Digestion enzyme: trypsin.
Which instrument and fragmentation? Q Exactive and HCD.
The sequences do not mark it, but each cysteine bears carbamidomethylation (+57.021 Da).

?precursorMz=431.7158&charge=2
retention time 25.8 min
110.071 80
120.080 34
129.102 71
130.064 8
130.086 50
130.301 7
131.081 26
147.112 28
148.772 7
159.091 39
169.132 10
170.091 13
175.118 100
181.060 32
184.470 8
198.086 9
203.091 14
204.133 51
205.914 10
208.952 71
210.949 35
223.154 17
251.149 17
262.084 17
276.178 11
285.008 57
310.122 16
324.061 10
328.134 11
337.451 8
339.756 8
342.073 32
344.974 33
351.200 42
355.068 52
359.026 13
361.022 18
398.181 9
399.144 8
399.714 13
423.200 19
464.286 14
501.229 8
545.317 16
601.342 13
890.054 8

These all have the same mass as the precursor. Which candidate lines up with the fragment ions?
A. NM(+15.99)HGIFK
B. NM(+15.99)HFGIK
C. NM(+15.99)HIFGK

C, NM(+15.99)HIFGK. Matched b and y ions by option: 5 for A, 5 for B and 7 for C.

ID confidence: 0.99
Fragment ions: 147.11 is y1, 204.13 is y2, 351.20 is y3, 464.29 is y4, 601.34 is y5, 262.08 is b2, 399.14 is b3, 129.10 is y1-H2O, 130.09 is y1-NH3, 198.09 is b2-CH4SO, 399.71 is prec-CH4SO²⁺, 423.20 is prec-NH3²⁺, 398.18 is int M(+15.99)HI, 110.07 is immonium H, 120.08 is immonium F